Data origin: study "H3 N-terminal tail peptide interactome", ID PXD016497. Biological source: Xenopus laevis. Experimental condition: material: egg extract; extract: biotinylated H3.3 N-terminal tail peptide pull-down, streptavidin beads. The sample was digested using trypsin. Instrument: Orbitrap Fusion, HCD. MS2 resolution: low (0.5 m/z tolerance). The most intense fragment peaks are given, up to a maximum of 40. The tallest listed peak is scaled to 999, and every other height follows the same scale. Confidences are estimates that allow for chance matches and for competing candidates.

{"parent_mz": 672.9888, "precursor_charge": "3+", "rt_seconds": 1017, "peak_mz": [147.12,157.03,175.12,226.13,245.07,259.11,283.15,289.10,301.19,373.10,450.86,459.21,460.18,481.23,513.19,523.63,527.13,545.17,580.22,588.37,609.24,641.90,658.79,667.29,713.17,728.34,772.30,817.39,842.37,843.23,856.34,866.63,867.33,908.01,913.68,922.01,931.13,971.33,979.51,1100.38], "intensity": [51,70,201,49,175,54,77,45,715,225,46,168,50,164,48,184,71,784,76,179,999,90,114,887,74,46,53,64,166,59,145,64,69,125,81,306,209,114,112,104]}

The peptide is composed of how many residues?
17 residues in total.

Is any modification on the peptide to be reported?
No, nothing to report.

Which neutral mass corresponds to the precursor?
Neutral mass: 2015.945 Da; formula: (m/z − 1.00728) × 3.

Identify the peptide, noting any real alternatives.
{"RQVEEAEEEAQRANAMR": "99%"}

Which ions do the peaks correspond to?
157.03 y(1)-H2O; 175.12 y(1); 289.10 y(2)-NH3; 459.21 y(8)^2 or y(12)^3; 513.19 b(4); 523.63 y(9)^2; 545.17 y(14)^3 or y(5)-NH3; 588.37 y(10)^2; 667.29 precursor-H2O^3; 713.17 b(6); 728.34 b(12)^2; 817.39 y(14)^2; 842.37 b(7); 843.23 b(7) M+1; 856.34 b(15)^2; 867.33 y(15)^2; 922.01 b(16)^2; 931.13 y(16)^2; 971.33 b(8); 1100.38 b(9)

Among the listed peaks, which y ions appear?
y1, y9, y10, y14, y15 and y16.